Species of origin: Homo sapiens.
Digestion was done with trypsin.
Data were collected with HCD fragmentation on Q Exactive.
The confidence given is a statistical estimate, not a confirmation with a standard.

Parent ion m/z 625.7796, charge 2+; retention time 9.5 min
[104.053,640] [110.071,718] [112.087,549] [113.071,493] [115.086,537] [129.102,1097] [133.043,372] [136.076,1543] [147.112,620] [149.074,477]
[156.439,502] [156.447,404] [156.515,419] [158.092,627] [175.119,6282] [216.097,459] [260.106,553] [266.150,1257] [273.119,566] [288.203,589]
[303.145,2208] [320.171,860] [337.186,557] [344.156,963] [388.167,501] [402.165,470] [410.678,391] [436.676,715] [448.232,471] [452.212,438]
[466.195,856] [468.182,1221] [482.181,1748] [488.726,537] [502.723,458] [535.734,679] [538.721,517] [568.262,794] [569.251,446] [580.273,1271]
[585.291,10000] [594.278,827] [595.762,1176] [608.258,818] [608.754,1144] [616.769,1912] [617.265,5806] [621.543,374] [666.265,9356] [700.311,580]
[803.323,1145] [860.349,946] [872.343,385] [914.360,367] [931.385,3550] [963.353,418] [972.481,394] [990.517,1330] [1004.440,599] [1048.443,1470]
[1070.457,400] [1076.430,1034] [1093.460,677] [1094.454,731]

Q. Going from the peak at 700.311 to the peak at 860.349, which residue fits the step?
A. The two peaks differ by 160.038; this matches cysteine (C) with carbamidomethylation, residue mass 160.031.

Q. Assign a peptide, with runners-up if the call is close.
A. YRAC[Carbamidomethyl]DHC[Carbamidomethyl]LR
Estimated confidence: firm

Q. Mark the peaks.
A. [(175.119, "y1"), (288.203, "y2"), (448.232, "y3"), (585.291, "y4"), (700.311, "y5"), (860.349, "y6"), (931.385, "y7"), (466.195, "y7^2+"), (320.171, "b2"), (666.265, "b5"), (803.323, "b6"), (402.165, "b6^2+"), (963.353, "b7"), (482.181, "b7^2+"), (1076.430, "b8"), (538.721, "b8^2+"), (158.092, "y1-NH3"), (568.262, "y4-NH3"), (914.360, "y7-NH3"), (1070.457, "y8-NH3"), (535.734, "y8-NH3^2+"), (303.145, "b2-NH3"), (1048.443, "a8"), (616.769, "parent-H2O^2+"), (617.265, "parent-NH3^2+"), (110.071, "H immonium"), (112.087, "R-NH3 immonium"), (133.043, "C(cam) immonium"), (136.076, "Y immonium")]

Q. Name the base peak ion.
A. At m/z 585.291: y4, corresponding to the last 4 residues (HCLR), charge 1+.

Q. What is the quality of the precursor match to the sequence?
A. We calculate m/z 625.7795, so the error is +0.2 ppm.

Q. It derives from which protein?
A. Protein-lysine N-trimethyltransferase SMYD5 (SMYD5, Q6GMV2), residues 67 to 75.

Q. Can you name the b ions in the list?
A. b2, b5, b6, b7 and b8.